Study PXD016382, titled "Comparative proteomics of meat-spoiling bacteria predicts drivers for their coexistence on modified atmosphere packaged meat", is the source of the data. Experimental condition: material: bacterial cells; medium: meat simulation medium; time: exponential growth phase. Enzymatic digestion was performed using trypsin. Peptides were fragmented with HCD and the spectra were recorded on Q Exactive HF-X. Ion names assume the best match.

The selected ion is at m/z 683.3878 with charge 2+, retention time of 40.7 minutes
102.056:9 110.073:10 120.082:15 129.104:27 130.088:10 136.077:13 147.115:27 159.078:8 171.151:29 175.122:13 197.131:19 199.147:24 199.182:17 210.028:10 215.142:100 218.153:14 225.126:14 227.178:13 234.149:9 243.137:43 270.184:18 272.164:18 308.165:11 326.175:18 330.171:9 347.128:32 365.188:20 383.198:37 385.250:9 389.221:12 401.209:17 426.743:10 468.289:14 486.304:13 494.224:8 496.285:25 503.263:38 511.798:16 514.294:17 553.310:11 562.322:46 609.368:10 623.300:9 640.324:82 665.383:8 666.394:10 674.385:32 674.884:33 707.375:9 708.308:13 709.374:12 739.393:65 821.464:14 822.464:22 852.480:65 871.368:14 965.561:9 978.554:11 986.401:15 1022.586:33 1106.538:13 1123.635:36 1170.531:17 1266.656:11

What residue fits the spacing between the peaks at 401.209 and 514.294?
Here the gap is 113.085, a match for leucine or isoleucine (L/I) with its residue mass of 113.084.

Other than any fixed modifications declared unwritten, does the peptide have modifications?
No, none.

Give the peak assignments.
y1+ +K 147.115, y2+ +A 218.153, y4+ +GN 389.221, y5+ +N 503.263, y6+ +H 640.324, y7+ +V 739.393, y8+ +L 852.480, y8++ 426.743, y9+ +L 965.561, y10+ +G 1022.586, y10++ 511.798, y11+ +T 1123.635, y11++ 562.322, b2+ +EL 243.137, b4+ +TG 401.209, b5+ +L 514.294, y1-H2O+ 129.104, y1-NH3+ 130.088, y6-NH3+ 623.300, b2-H2O+ 225.126, b3-H2O+ 326.175, b4-H2O+ 383.198, b5-H2O+ 496.285, b6-H2O+ 609.368, a1+ 102.056, a2+ 215.142, precursor-H2O++ 674.385, internal TG 159.078, internal LL-CO 199.182, internal LL 227.178, internal LTG 272.164, internal LTGL 385.250, imm. H 110.073, precursor-H2O++ isotope 674.884

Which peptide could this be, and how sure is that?
ELTGLLVHNGNAK (99%)

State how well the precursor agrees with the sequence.
The theoretical value, m/z 683.3779, yields a relative error of +14.5 ppm.

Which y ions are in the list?
y1, y2, y4, y5, y6, y7, y8, y9, y10 and y11.

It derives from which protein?
Probable cell division protein WhiA (whiA, A0AB35FY62, Leuconostoc gelidum), residues 10 to 22; it is shared, with other genes numbering 1.